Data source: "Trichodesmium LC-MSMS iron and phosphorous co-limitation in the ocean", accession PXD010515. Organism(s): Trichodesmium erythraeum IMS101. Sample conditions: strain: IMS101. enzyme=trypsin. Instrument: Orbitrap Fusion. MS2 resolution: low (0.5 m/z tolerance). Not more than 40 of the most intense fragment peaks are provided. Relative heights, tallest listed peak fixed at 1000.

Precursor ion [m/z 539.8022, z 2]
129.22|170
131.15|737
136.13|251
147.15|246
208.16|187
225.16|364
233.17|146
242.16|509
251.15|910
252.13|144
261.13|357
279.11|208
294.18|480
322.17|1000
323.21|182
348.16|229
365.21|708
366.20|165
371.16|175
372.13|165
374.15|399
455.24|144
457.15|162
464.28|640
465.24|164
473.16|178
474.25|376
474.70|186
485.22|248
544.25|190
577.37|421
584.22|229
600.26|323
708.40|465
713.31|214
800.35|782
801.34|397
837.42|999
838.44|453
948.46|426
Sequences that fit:
1. LQEMIVAFK: almost certain
Error: +0.6 ppm | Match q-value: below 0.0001 | Protein match: 4-hydroxy-tetrahydrodipicolinate synthase (dapA, Q118P2) | Residues: 217-225 | Organism: Trichodesmium erythraeum
Fragment annotation:
y1 +K	147.15
y2 +F	294.18
y3 +A	365.21
y4 +V	464.28
y5 +I	577.37
y6 +M	708.40
y7 +E	837.42
b2 +LQ	242.16
b3 +E	371.16
y3-NH3	348.16
b2-NH3	225.16
b4-NH3	485.22
y3 iso1	366.20
y4 iso1	465.24
y7 iso1	838.44